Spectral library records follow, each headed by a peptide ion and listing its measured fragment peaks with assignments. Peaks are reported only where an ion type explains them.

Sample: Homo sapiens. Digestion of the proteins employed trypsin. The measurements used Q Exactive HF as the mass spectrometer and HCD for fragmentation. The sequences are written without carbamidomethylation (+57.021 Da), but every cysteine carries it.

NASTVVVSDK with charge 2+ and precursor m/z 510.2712
129.102	37	y1-H2O
130.086	20	y1-NH3
147.112	40	y1
158.092	100	a2
186.087	34	b2
349.170	17	y3
448.240	16	y4
547.306	23	y5
646.378	13	y6
747.416	15	y7
834.448	29	y8
Estimated confidence: firm

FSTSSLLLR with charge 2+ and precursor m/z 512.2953
120.081	100	F immonium
175.119	22	y1
207.112	12	a2
235.108	6	b2
288.202	42	y2
601.402	7	y5
688.433	8	y6
789.482	12	y7
876.506	10	y8
Estimated confidence: firm

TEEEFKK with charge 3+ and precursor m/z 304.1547
102.055	31	E immonium
120.081	81	F immonium
129.102	100	y1-H2O
130.086	48	y1-NH3
147.113	72	y1
203.101	9	a2
213.085	10	b2-H2O
231.095	9	b2
275.209	12	y2
276.164	8	y4^2
331.679	18	y5-H2O^2
396.200	18	y6-H2O^2
396.697	10	y6-NH3^2
422.276	12	y3
Estimated confidence: firm

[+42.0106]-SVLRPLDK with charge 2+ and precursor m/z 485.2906
102.055	15	a1
129.102	100	y1-H2O
130.086	56	y1-NH3
147.113	89	y1
211.108	25	b2-H2O
262.140	18	y2
498.305	15	b4
628.374	26	y5
741.464	30	y6
823.469	34	b7
Estimated confidence: firm